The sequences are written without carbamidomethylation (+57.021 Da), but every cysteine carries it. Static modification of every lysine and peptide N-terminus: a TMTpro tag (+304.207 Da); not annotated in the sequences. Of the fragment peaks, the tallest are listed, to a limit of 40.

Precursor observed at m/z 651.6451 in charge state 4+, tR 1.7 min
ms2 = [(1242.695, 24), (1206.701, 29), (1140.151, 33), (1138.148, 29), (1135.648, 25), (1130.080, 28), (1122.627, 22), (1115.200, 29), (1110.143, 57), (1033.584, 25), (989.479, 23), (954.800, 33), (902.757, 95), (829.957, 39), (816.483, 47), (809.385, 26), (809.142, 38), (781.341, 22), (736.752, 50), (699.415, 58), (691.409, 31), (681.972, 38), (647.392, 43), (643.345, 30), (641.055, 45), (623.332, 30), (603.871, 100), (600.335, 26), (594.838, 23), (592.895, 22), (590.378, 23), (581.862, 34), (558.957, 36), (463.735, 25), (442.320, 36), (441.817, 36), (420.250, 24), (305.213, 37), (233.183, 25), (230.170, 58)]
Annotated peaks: y2++ +KK (442.320) | y7++ (699.415) | b5++ (603.871) | precursor-NH3++++ (647.392) | intact tag (305.213)
Likeliest peptide: KVNQQPNTSDKK, 60%; or anything else, 40%
Measured neutral mass: 2602.551 Da

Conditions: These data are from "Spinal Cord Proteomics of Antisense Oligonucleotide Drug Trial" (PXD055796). Sample origin: Homo sapiens. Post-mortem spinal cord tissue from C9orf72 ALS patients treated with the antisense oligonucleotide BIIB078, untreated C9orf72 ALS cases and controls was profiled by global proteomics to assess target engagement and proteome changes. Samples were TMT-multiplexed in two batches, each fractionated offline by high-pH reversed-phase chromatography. Experimental condition: run type: fraction series; material: spinal cord tissue; extract: high-pH reversed-phase peptide fraction; fraction: 28. The protein sample was treated with trypsin for digestion. The spectra come from Orbitrap Astral, and fragmentation was by HCD.